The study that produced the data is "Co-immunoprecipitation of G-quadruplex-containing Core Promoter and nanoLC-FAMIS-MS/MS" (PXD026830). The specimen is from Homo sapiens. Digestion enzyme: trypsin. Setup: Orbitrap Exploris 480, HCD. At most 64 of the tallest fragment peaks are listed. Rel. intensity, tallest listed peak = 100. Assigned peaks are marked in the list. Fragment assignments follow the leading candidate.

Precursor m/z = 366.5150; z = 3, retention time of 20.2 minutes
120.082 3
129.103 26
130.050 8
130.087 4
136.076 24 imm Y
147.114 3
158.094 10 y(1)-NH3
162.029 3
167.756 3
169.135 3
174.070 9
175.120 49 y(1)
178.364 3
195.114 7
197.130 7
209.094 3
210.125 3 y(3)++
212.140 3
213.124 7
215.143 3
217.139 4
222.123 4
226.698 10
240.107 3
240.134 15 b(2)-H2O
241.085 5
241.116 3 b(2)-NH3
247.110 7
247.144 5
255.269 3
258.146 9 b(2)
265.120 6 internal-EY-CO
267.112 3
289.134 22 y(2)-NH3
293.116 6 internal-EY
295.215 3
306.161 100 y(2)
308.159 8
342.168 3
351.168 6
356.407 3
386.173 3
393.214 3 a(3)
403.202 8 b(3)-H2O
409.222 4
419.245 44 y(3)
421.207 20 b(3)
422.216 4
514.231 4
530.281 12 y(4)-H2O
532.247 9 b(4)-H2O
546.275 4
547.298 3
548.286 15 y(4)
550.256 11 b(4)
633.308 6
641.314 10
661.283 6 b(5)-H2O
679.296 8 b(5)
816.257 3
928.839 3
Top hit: KEYEEIMR
Certainty: 0.99
Also possible: none
Backbone bonds with an ion: 6 of 7; Source protein: Nucleolar transcription factor 1 (UBTF, P17480); Taxon: Homo sapiens; Neutral mass: 1096.523 Da; Residues whose order the peaks leave open: K1-E2